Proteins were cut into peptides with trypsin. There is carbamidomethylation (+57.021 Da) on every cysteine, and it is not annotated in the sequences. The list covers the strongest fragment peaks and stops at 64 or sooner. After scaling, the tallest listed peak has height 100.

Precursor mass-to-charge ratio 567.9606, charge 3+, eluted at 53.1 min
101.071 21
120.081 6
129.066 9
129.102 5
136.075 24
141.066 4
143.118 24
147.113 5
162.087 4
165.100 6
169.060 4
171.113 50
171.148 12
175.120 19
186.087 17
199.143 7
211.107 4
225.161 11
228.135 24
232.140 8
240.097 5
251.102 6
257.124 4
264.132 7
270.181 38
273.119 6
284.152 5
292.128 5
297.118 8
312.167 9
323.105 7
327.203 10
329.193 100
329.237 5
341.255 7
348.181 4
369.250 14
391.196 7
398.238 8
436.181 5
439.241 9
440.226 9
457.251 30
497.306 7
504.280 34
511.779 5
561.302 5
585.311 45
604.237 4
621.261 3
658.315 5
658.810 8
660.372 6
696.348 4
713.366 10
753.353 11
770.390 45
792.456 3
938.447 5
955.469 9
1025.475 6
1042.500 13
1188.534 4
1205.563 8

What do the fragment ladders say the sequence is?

Precursor record: m/z 567.9606 | charge 3+ | neutral mass 1700.860 Da.

Reading the y ions from the C-terminus, with water plus a proton (19.018) as the start:
y1 175.120: +156.102 = R
y2 232.140: +57.020 = G
y3 329.193: +97.053 = P
y4 457.251: +128.058 = Q
y5 585.311: +128.060 = Q
y6 713.366: +128.055 = Q
y7 770.390: +57.024 = G
y9 955.469: +185.079 = a gap that could be A + N, or G + Q
y10 1042.500: +87.031 = S
y11 1205.563: +163.063 = Y
Interval from the last y ion to the full peptide (MH+): 496.30 = a stretch of undetermined residues

b ions read from the N-terminal end; the starting point is a proton (1.007):
b2 171.113: +170.106 = a gap that could be A + V, or G + L/I
b3 270.181: +99.068 = V
b4 369.250: +99.069 = V
b5 497.306: +128.056 = Q
b6 660.372: +163.066 = Y

Reading, N- to C-terminus: [gap 170.106]VVQYS[gap 185.079]GQQQPGR (unresolved stretches are given as masses).

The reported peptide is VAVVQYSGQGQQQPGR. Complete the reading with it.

170.106: VA, 170.106 by calculation
185.079: GQ, 185.080 by calculation
The whole peptide comes to 1700.859 Da, against 1700.860 measured.

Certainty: 99%
Marked peaks: 101.071 [immonium Q]; 136.075 [immonium Y]; 143.118 [a2]; 165.100 [y3^2]; 171.113 [b2]; 171.148 [internal VV-CO]; 175.120 [y1]; 186.087 [internal GQ]; 199.143 [internal VV]; 228.135 [internal VQ]; 232.140 [y2]; 251.102 [internal YS]; 257.124 [internal QQ]; 264.132 [internal QY-CO]; 270.181 [b3]; 273.119 [internal SGQ]; 292.128 [internal QY]; 312.167 [y3-NH3]; 327.203 [internal VVQ]; 329.193 [y3]; 341.255 [a4]; 369.250 [b4]; 391.196 [internal VQY]; 398.238 [internal AVVQ]; 436.181 [internal QYSG]; 439.241 [y4-H2O]; 440.226 [y4-NH3]; 457.251 [y4]; 497.306 [b5]; 585.311 [y5]; 658.315 [y12-H2O^2]; 660.372 [b6]; 696.348 [y6-NH3]; 713.366 [y6]; 770.390 [y7]; 938.447 [y9-NH3]; 955.469 [y9]; 1025.475 [y10-NH3]; 1042.500 [y10]; 1188.534 [y11-NH3]; 1205.563 [y11]